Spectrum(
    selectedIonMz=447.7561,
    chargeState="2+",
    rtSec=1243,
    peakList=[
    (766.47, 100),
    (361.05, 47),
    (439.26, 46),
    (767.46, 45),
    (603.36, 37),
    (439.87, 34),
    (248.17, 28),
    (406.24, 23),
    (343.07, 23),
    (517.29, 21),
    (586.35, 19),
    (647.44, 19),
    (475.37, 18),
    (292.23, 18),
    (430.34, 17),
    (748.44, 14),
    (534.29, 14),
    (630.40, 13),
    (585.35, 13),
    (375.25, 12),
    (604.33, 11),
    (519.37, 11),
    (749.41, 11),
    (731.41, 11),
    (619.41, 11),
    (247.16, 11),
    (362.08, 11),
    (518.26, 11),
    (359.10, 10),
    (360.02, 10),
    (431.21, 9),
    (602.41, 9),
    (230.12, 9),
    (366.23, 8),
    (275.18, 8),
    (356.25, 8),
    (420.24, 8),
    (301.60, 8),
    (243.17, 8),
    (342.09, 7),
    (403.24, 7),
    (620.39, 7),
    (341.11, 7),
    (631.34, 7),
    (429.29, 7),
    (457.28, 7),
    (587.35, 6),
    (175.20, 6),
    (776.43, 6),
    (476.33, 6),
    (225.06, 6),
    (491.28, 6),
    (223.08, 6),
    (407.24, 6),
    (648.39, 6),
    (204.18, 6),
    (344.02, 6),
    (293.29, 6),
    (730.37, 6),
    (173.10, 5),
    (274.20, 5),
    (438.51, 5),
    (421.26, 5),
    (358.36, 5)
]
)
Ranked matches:
1. KYQNITK	0.99
Modifications: none | Calculated mass: 893.4971 Da | Bonds covered: 6 of 6 | Residues whose order the peaks leave open: none
Ion assignments: y2 248.17 | y4 475.37 | y5 603.36 | y6 766.47 | b2 292.23 | b3 420.24 | b4 534.29 | b5 647.44 | b6 748.44 | y4-H2O 457.28 | y5-H2O 585.35 | y5-NH3 586.35 | b2-H2O 274.20 | b2-NH3 275.18 | b3-NH3 403.24 | b4-NH3 517.29 | b5-NH3 630.40 | b6-H2O 730.37 | b6-NH3 731.41 | a5 619.41 | y4 isotope 476.33 | y5-NH3 isotope 587.35 | y5 isotope 604.33 | b5-NH3 isotope 631.34 | b5 isotope 648.39 | y6 isotope 767.46

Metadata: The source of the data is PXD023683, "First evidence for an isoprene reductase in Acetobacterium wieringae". Conditions of this sample: organism: enrichment culture (Acetobacterium wieringae and Comamonas sp.); material: cells; medium: H2/bicarbonate minimal medium; treatment: no isoprene; time: 10 days. The peptides come from proteins digested with trypsin. Instrument: Orbitrap Fusion Lumos (fragmentation by HCD). The fragment scans are low resolution (about ±0.5 m/z).